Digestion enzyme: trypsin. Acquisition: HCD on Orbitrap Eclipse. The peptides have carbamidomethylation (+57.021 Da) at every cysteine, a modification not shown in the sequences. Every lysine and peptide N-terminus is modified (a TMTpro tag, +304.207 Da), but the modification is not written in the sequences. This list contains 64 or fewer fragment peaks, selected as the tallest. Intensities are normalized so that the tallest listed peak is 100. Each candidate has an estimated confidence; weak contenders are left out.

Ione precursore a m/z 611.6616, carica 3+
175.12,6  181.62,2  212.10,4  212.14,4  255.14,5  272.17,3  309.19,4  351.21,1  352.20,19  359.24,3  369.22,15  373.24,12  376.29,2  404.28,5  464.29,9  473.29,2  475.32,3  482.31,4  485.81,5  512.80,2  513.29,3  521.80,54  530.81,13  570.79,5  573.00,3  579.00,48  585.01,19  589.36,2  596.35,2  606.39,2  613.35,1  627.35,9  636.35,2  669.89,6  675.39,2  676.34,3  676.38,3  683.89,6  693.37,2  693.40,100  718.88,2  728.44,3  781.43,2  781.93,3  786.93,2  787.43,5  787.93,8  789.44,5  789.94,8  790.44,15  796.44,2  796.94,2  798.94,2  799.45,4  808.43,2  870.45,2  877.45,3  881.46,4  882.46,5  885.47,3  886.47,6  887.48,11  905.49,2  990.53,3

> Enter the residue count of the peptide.
Number of residues: 13.

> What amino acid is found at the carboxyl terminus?
R (arginine).

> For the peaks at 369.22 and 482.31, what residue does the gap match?
Difference 113.09, in line with leucine or isoleucine (L/I) (residue mass 113.08).

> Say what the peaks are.
175.12 = y1 | 212.10 = int(PN) | 255.14 = y2-NH3 | 272.17 = y2 | 351.21 = y3-H2O | 352.20 = y3-NH3 | 369.22 = y3 | 373.24 = b4++ | 376.29 = a1 | 404.28 = b1 | 464.29 = b6-H3PO4++ | 475.32 = b2 | 482.31 = y4 | 521.80 = b7-H3PO4++ | 570.79 = b7++ | 579.00 = precursor-H3PO4+++ | 589.36 = b3 | 596.35 = y5 | 627.35 = b9-H3PO4++ | 676.34 = b9++ | 676.38 = y6-NH3 | 683.89 = b10-H3PO4++ | 693.40 = y6 | 728.44 = b4-NH3 | 808.43 = y7 | 877.45 = y8-H3PO4 | 990.53 = y9-H3PO4

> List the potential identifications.
VANRIS(ph)DPNLPPR
Confidence in the match: 99%